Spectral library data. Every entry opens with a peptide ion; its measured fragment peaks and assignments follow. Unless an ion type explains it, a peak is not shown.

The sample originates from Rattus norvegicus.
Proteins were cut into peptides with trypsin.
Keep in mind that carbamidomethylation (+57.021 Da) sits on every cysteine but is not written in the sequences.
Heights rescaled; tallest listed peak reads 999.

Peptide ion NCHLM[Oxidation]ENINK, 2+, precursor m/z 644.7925
110.072 752 Imm-H
129.102 999 y1-H2O
130.087 325 y1-NH3
147.113 320 y1
244.128 212 y2-NH3
261.156 629 y2
275.080 114 b2
394.128 110 b3-H2O
412.140 434 b3
525.224 155 b4
851.344 125 b7-CH4SO
Confidence in the match: high